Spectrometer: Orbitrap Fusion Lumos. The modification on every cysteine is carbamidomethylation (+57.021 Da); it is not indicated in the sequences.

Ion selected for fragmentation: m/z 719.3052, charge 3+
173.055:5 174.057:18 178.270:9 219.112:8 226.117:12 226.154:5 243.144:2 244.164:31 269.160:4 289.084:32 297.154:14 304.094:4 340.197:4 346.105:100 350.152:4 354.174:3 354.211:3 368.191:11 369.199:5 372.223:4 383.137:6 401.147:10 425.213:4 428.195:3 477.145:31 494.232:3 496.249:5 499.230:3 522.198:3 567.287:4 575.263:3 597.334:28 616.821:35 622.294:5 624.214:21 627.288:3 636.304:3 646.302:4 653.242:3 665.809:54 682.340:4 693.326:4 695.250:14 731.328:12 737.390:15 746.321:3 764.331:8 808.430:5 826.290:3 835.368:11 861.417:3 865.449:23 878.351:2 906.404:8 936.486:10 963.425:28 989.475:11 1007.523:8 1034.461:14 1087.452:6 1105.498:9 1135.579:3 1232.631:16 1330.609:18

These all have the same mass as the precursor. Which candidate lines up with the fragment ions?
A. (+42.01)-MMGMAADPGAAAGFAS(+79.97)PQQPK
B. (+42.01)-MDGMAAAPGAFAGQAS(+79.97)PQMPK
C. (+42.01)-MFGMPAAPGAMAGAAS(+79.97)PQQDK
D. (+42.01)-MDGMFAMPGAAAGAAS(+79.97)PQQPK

The answer is (+42.01)-MDGMFAMPGAAAGAAS(+79.97)PQQPK, option D. Matched b and y fragment ions: 6 for A, 5 for B, 1 for C and 19 for D.

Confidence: 99%
Peak labels: {"int(DG)": 173.06, "b1": 174.06, "int(FA)": 219.11, "int(PQ)": 226.12, "y2-H2O": 226.15, "y2": 244.16, "b2": 289.08, "int(PGAA)": 297.15, "int(DGM)": 304.09, "b3": 346.11, "int(MFA)": 350.15, "int(PQQ)": 354.17, "y3-H2O": 354.21, "int(PGAAA)": 368.19, "y7-H3PO4++": 369.20, "y3": 372.22, "int(PGAAAG)": 425.21, "b4": 477.15, "y5": 597.33, "y14-H3PO4++": 616.82, "b5": 624.21, "y14++": 665.81, "y15-H3PO4++": 682.34, "b6": 695.25, "y15++": 731.33, "y7-H3PO4": 737.39, "y6-H2O": 746.32, "y6": 764.33, "y8-H3PO4": 808.43, "b7": 826.29, "y7": 835.37, "y9-H3PO4": 865.45, "y8": 906.40, "y10-H3PO4": 936.49, "y9": 963.43, "y11-H3PO4": 1007.52, "y10": 1034.46, "y11": 1105.50, "y13-H3PO4": 1135.58, "y14-H3PO4": 1232.63, "y14": 1330.61}